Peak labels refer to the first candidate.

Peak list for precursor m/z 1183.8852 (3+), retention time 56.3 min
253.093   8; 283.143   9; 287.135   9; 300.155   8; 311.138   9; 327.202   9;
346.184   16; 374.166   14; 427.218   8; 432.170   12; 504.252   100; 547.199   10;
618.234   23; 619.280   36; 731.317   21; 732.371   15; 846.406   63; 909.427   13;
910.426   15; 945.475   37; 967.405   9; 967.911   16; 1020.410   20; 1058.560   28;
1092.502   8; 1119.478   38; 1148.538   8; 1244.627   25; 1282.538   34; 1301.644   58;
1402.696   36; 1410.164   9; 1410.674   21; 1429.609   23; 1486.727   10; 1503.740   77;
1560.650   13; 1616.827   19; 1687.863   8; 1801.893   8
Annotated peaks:
- HD internal, 253.093
- YF-CO internal, 283.143
- TNA internal, 287.135
- DAL internal, 300.155
- YF internal, 311.138
- LVN internal, 327.202
- y3, 346.184
- STNA internal, 374.166
- b3, 432.170
- y5, 504.252
- b4, 547.199
- b5, 618.234
- y6, 619.280
- b6, 731.317
- y7, 732.371
- y8, 846.406
- y9, 945.475
- b17²⁺, 967.405
- b17²⁺ 13C, 967.911
- b9, 1020.410
- y10, 1058.560
- b10, 1119.478
- y12, 1244.627
- b11, 1282.538
- y13, 1301.644
- y14, 1402.696
- y27²⁺, 1410.164
- y27²⁺ 13C, 1410.674
- b12, 1429.609
- y15-NH3, 1486.727
- y15, 1503.740
- b13, 1560.650
- y16, 1616.827
- y17, 1687.863
- y18, 1801.893
Rank 1: MYHDALSSDVYFMSTNAITTGGELVNIDGTGNR
Confidence: high
Calculated monoisotopic mass: 3548.6188 Da | Mass error: +4.2 ppm | Explained intensity: 94% | Bonds covered: 23 of 32 | Measured neutral mass: 3548.634 Da

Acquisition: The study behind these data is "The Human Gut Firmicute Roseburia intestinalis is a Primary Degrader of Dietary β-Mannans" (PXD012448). Sample origin: Roseburia intestinalis L1-82. Sample details: strain: L1-82; genome: PRJNA30005; medium: YCFA with 0.5% glucose; time: mid-exponential phase. The digest was prepared with trypsin. Fragmentation: HCD; instrument: Q Exactive.